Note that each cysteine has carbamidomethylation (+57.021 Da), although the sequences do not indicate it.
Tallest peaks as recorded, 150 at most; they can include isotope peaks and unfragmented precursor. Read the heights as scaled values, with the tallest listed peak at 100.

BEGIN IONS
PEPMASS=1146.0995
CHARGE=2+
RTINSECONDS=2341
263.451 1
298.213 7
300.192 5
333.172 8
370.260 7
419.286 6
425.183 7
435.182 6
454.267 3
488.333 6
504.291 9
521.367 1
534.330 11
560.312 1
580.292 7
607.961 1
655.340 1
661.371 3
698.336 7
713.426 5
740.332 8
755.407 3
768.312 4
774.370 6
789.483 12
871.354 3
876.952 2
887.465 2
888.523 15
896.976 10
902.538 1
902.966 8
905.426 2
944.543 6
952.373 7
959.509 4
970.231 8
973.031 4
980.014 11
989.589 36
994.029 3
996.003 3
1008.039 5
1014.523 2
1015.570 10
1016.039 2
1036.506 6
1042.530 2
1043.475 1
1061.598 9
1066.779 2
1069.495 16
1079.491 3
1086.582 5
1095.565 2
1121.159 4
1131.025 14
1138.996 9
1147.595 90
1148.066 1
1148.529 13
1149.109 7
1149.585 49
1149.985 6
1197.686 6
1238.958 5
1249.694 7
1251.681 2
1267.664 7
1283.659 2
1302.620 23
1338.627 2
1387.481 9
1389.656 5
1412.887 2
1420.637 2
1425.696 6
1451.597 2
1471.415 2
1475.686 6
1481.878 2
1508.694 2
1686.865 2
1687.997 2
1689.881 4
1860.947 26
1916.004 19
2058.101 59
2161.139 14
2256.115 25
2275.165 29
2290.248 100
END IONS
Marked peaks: 333.172 -> y3+, 1302.620 -> y12+, 1389.656 -> y13+, 1686.865 -> y16+, 902.538 -> b8+, 989.589 -> b9+, 1249.694 -> b11+, 980.014 -> b18++, 2058.101 -> b19+
ID: RYTIAALLSPYSYSTTAVVTN
Estimated confidence: long shot, 25%
Other candidates: none close
Observed mass: 2290.184 Da

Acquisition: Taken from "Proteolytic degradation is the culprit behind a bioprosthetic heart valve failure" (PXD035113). Species sampled: Homo sapiens. The digestion used trypsin. Analysis was carried out on maXis.